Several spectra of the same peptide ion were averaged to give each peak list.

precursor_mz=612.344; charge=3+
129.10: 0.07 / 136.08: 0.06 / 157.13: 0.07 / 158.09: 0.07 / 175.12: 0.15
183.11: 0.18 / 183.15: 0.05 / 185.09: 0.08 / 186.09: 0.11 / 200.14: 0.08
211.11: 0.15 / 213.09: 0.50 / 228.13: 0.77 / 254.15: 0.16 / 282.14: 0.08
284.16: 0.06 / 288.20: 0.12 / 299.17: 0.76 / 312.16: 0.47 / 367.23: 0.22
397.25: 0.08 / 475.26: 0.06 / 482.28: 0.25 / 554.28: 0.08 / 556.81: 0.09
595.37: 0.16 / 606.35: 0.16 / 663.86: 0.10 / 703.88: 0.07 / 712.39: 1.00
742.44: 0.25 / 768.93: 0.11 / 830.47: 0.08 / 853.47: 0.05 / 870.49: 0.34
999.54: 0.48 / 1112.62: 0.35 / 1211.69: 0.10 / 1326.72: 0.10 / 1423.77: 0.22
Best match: LNALPDVLEQFIH(cam)LR
Reliability: 99%
Mods: carbamidomethylation on H13
Molecular formula: C84H135N23O23
Calculated mass: 1834.0101 Da
Explained intensity: 87%
Source protein: ATP synthase subunit delta (atpH, P0ABA4)
Organism: Escherichia coli
Assigned peaks:
129.10: 0.07 [?] / 136.08: 0.06 [?] / 157.13: 0.07 [?] / 158.09: 0.07 [y1-NH3] / 175.12: 0.15 [y1]
183.11: 0.18 [?] / 183.15: 0.05 [?] / 185.09: 0.08 [int. PD-CO] / 186.09: 0.11 [int. NA] / 200.14: 0.08 [a2]
211.11: 0.15 [b2-NH3] / 213.09: 0.50 [int. PD] / 228.13: 0.77 [b2] / 254.15: 0.16 [?] / 282.14: 0.08 [b3-NH3]
284.16: 0.06 [?] / 288.20: 0.12 [y2] / 299.17: 0.76 [b3] / 312.16: 0.47 [int. PDV] / 367.23: 0.22 [?]
397.25: 0.08 [?] / 475.26: 0.06 [?] / 482.28: 0.25 [y3] / 554.28: 0.08 [int. PDVLE] / 556.81: 0.09 [y8++]
595.37: 0.16 [y4] / 606.35: 0.16 [y9++] / 663.86: 0.10 [y10++] / 703.88: 0.07 [y11-NH3++] / 712.39: 1.00 [y11++]
742.44: 0.25 [y5] / 768.93: 0.11 [y12++] / 830.47: 0.08 [?] / 853.47: 0.05 [y6-NH3] / 870.49: 0.34 [y6]
999.54: 0.48 [y7] / 1112.62: 0.35 [y8] / 1211.69: 0.10 [y9] / 1326.72: 0.10 [y10] / 1423.77: 0.22 [y11]

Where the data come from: The sample analysed here came from Escherichia coli. Fragmentation mode: HCD.